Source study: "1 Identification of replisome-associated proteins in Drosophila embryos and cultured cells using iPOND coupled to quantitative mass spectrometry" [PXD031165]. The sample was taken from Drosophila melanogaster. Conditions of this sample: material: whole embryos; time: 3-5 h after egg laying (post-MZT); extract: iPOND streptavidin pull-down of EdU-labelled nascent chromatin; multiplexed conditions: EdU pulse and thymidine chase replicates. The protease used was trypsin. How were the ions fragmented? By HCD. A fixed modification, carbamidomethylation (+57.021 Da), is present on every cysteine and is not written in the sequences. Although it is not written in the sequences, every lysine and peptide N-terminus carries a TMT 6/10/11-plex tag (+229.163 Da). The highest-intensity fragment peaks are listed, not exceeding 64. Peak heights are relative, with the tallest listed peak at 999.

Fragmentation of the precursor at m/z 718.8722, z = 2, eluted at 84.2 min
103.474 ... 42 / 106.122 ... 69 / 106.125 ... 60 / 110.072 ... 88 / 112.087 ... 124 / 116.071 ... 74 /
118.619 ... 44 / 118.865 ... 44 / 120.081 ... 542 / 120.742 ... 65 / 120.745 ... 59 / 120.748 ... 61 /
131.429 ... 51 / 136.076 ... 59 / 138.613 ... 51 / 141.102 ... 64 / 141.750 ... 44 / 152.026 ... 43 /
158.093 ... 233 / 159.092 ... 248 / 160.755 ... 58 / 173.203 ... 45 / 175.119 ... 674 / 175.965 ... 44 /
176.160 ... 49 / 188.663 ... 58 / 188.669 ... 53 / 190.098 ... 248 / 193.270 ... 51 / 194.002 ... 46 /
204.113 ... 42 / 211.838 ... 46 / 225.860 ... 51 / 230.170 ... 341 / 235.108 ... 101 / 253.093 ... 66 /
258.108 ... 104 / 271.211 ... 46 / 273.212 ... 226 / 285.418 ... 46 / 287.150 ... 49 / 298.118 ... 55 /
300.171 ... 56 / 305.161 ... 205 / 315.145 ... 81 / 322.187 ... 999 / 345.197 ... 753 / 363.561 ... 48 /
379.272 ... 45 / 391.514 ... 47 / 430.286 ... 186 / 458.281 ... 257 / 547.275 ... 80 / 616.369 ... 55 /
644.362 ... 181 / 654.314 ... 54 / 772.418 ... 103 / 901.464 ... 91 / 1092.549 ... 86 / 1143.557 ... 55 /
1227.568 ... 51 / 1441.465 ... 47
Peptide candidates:
* DIWQEVDFR (99%)
Modifications: only the fixed ones | Chemical formula: C63[13C]4H98N15[15N]O19 | Error: -0.0 ppm | Explained intensity: 67% | Bond coverage: 7 of 8 | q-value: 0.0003 | Protein: Ribosome biogenesis protein NOP53 (CG1785, Q9W3C2) | Residues: 156-164 | Precursor neutral mass: 1435.730 Da | Order taken from the database: V6-D7
Ion assignments:
m/z 112.09: immonium R-17
m/z 120.08: immonium F
m/z 158.09: y(1)-17
m/z 159.09: immonium W
m/z 175.12: y(1)
m/z 230.17: cleaved tag
m/z 258.11: internal-QE
m/z 287.15: internal-WQ-28
m/z 300.17: internal-IW
m/z 305.16: y(2)-17
m/z 315.15: internal-WQ
m/z 322.19: y(2)
m/z 345.20: b(1)
m/z 430.29: a(2)
m/z 458.28: b(2)
m/z 616.37: a(3)
m/z 644.36: b(3)
m/z 772.42: b(4)
m/z 901.46: b(5)
m/z 1092.55: y(8)